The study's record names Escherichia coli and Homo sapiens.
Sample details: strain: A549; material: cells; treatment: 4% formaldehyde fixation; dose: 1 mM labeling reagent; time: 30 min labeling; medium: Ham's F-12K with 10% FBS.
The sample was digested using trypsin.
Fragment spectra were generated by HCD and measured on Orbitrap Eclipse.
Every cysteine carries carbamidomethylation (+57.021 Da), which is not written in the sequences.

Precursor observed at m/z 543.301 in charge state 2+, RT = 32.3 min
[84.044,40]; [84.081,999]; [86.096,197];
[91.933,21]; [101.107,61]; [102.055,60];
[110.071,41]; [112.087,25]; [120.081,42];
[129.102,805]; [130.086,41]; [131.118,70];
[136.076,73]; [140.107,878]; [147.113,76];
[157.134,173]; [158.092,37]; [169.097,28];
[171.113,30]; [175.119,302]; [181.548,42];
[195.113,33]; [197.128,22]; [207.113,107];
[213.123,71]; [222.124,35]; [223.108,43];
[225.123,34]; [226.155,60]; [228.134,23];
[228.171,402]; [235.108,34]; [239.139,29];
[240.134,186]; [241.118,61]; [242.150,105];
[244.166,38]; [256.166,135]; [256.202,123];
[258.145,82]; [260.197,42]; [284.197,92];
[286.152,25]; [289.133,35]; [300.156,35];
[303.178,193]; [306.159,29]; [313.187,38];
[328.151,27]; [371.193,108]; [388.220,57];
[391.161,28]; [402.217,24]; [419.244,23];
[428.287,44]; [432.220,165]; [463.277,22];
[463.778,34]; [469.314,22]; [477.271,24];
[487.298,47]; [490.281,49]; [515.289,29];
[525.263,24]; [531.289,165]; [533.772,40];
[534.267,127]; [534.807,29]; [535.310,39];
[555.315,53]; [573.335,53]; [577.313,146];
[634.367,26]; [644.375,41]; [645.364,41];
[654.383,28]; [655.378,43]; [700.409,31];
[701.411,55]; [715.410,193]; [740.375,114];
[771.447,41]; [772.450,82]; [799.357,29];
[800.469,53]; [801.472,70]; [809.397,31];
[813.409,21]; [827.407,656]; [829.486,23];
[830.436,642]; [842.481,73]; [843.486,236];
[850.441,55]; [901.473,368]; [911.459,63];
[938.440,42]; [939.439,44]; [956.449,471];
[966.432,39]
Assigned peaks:
* 175.12 = y1
* 303.18 = y2
* 432.22 = y3
* 531.29 = y4
* 715.41 = y5
* 830.44 = y6
* 901.47 = y7
* 256.17 = b2
* 371.19 = b3
* 555.32 = b4
* 654.38 = b5
* 158.09 = y1-NH3
* 286.15 = y2-NH3
* 813.41 = y6-NH3
* 239.14 = b2-NH3
* 157.13 = a1
* 228.17 = a2
* 84.04 = imm E-H2O
* 102.06 = imm E
* 112.09 = imm R-NH3
Proposed peptide: K[+56.0262]ADK[+56.0262]VEQR
P(correct): 85%
Lower-ranked matches: nothing close
Modifications: propionylation on K1 and propionylation on K4
Calculated monoisotopic mass: 1084.5877 Da
Bonds covered: 7 of 7
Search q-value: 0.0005
Source protein: T-complex protein 1 subunit eta (CCT7, Q99832)
Location: 145-152
Taxon: Homo sapiens